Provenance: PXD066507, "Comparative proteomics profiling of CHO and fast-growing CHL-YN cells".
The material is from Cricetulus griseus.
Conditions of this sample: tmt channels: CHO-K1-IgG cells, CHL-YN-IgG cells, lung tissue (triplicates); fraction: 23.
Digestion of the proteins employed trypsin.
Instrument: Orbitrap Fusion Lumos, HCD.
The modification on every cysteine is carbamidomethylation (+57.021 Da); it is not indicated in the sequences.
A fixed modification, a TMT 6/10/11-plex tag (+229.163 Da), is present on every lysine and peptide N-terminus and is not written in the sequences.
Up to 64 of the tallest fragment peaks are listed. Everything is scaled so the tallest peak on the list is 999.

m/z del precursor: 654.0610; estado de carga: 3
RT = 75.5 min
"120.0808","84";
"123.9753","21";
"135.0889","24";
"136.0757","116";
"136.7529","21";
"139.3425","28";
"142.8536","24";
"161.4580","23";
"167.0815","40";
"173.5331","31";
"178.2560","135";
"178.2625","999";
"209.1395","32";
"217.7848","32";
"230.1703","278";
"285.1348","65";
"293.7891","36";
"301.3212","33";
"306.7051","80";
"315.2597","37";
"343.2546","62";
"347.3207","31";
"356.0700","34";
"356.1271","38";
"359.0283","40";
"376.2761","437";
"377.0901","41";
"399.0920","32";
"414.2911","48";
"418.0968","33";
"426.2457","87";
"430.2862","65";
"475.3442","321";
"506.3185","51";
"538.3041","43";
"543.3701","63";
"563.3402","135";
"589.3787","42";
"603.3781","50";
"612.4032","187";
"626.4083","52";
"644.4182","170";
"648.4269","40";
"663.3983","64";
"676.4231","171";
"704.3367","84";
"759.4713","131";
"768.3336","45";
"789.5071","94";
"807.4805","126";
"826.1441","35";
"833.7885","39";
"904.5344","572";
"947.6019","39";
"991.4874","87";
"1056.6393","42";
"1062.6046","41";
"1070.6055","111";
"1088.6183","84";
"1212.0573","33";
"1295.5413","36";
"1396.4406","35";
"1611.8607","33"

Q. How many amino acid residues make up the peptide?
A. 13 residues in total.

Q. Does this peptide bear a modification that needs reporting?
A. No, none to report.

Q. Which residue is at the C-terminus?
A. Lysine, symbol K.

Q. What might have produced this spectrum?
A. LYGLLDPSIFHVK (99%)

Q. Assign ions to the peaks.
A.
m/z 120.0808: immonium F
m/z 136.0757: immonium Y
m/z 230.1703: whole tag
m/z 285.1348: int(FH)
m/z 306.7051: y3(2+)
m/z 315.2597: a1
m/z 343.2546: b1
m/z 376.2761: y1
m/z 475.3442: y2
m/z 506.3185: b2
m/z 563.3402: b3
m/z 612.4032: y3
m/z 648.4269: a4
m/z 676.4231: b4
m/z 759.4713: y4
m/z 789.5071: b5
m/z 904.5344: b6
m/z 1056.6393: y7
m/z 1070.6055: b8-18
m/z 1088.6183: b8

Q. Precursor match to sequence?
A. Referenced to the computed m/z of 654.0606, the error is +0.6 ppm.